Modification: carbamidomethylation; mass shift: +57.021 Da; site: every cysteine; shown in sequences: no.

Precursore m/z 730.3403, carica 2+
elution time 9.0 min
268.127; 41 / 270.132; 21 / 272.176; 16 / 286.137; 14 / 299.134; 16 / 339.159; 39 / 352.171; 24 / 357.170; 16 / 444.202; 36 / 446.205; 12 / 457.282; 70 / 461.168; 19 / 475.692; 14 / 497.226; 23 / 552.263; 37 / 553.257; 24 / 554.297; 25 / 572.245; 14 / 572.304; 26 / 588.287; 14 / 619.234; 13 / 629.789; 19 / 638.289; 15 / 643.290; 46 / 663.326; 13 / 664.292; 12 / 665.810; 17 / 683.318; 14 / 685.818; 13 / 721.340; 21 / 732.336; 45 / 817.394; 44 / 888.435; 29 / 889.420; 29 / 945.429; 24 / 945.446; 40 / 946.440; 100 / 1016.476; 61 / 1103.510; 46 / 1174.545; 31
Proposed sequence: (ac)-AATASAGAGGMDGKPR - secure, 99%
Mods: acetylation on the N-terminus | Error: -15.4 ppm | Intensity explained: 60% | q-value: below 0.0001 | Neutral mass: 1458.666 Da
Peak labels:
268.127; 41 (b3-H2O) / 270.132; 21 (?) / 272.176; 16 (y2) / 286.137; 14 (b3) / 299.134; 16 (?) / 339.159; 39 (b4-H2O) / 352.171; 24 (?) / 357.170; 16 (b4) / 444.202; 36 (b5) / 446.205; 12 (?) / 457.282; 70 (y4) / 461.168; 19 (?) / 475.692; 14 (?) / 497.226; 23 (b6-H2O) / 552.263; 37 (y12++) / 553.257; 24 (?) / 554.297; 25 (y5-H2O) / 572.245; 14 (?) / 572.304; 26 (y5) / 588.287; 14 (?) / 619.234; 13 (?) / 629.789; 19 (y14-NH3++) / 638.289; 15 (?) / 643.290; 46 (b15++) / 663.326; 13 (?) / 664.292; 12 (?) / 665.810; 17 (?) / 683.318; 14 (?) / 685.818; 13 (?) / 721.340; 21 (parent-H2O++) / 732.336; 45 (?) / 817.394; 44 (y8) / 888.435; 29 (y9) / 889.420; 29 (?) / 945.429; 24 (?) / 945.446; 40 (y10) / 946.440; 100 (?) / 1016.476; 61 (y11) / 1103.510; 46 (y12) / 1174.545; 31 (y13)

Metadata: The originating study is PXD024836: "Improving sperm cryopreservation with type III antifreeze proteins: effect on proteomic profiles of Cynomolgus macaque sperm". Conditions of this sample: organism: Macaca fascicularis; material: sperm. Protease: trypsin. Data were collected on timsTOF Pro.